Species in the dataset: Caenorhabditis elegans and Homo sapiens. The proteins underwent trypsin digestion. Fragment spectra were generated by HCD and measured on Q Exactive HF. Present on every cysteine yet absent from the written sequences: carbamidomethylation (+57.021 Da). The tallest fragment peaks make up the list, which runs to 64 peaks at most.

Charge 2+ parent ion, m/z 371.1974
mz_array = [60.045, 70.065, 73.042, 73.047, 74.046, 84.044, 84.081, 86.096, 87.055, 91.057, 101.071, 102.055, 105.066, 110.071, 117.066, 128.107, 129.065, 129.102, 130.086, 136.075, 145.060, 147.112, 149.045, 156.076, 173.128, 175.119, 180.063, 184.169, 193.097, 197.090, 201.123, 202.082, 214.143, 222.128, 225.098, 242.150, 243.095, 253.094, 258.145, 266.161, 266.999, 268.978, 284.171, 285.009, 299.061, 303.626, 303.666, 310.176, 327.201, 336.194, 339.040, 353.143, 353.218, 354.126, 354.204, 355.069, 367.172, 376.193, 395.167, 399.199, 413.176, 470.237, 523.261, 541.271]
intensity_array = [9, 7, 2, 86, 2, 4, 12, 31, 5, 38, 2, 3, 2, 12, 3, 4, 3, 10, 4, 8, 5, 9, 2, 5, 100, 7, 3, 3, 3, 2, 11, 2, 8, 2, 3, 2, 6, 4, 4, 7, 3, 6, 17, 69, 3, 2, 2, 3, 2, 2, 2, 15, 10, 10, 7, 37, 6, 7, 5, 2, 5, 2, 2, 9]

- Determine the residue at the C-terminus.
  Lysine, i.e. K.

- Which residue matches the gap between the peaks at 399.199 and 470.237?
  The spacing of 71.038 matches alanine (A), whose residue mass is 71.037.

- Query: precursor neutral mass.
  That works out to 740.380 Da: (m/z − 1.00728) × 2.

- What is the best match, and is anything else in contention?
  SIAADHK - 0.95

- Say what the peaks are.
  - 173.128: a2
- 86.096: immonium L/I
- 284.171: y2
- 84.081: immonium K-17
- 110.071: immonium H
- 201.123: b2
- 129.102: y1-18
- 541.271: y5
- 147.112: y1
- 60.045: a1
- 266.161: y2-18
- 395.167: internal AADH
- 130.086: y1-17
- 523.261: y5-18
- 399.199: y3
- 470.237: y4

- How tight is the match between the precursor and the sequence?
  The error is -2.0 ppm, given a calculated m/z of 371.1981.